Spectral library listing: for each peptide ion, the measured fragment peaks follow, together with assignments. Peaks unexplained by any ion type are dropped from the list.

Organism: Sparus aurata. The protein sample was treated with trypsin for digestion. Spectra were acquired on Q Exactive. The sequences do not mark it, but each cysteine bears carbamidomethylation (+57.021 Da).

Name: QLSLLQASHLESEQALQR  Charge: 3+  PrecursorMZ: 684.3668
173.127,376 (internal LS-CO);
175.118,295 (y1);
201.122,321 (internal LS);
214.154,720 (a2);
224.138,250 (b2-H2O);
225.122,261 (b2-NH3);
242.148,396 (b2);
311.169,165 (b3-H2O);
312.154,226 (b3-NH3);
425.236,233 (b4-NH3);
480.764,200 (b9-H2O++);
487.296,206 (y4);
605.809,337 (y10++);
615.355,235 (y5);
649.329,161 (y11++);
678.360,494 (precursor-H2O+++);
739.866,358 (y13-H2O++);
740.361,591 (y13-NH3++);
744.396,177 (y6);
748.872,290 (y13++);
805.410,625 (y14++);
823.462,172 (b8-H2O);
831.427,709 (y7);
905.471,760 (y16++);
960.467,1000 (y8);
1073.552,756 (y9);
1210.610,289 (y10);
1297.643,290 (y11);
1368.678,246 (y12)
Assignment confidence: 99%

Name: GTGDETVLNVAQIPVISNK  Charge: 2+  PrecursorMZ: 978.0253
147.112,178 (y1);
159.076,81 (b2);
197.127,100 (internal PV);
201.122,287 (internal TV);
228.133,110 (internal LN);
310.211,111 (internal IPV);
348.186,258 (y3);
413.214,80 (internal NVAQ);
461.271,182 (y4);
543.202,95 (b6-H2O);
642.269,110 (b7-H2O);
657.390,1000 (y6);
770.478,96 (y7);
898.530,85 (y8);
969.569,354 (y9);
1182.683,180 (y11);
1295.767,224 (y12)
Assignment confidence: 99%

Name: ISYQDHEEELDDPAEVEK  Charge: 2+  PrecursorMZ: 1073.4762
169.096,73 (internal PA);
201.122,66 (b2);
258.144,217 (y2-H2O);
276.153,245 (y2);
298.138,227 (internal PAE);
375.221,224 (y3);
397.206,83 (internal PAEV);
504.263,98 (y4);
526.248,66 (internal PAEVE);
672.352,1000 (y6);
716.332,91 (a6);
744.328,127 (b6);
770.341,82 (y13++);
787.378,164 (y7);
873.372,141 (b7);
902.403,74 (y8);
973.413,91 (y16++);
1002.409,101 (b8);
1016.928,113 (y17++);
1064.963,120 (precursor-NH3++);
1131.453,118 (b9);
1144.533,87 (y10);
1244.532,76 (b10);
1245.533,105 (b10 isotope);
1359.570,132 (b11);
1402.611,76 (y12);
1403.620,100 (y12 isotope);
1456.575,117 (b12-H2O);
1474.588,599 (b12);
1771.708,85 (b15);
1772.721,127 (b15 isotope)
Assignment confidence: 99%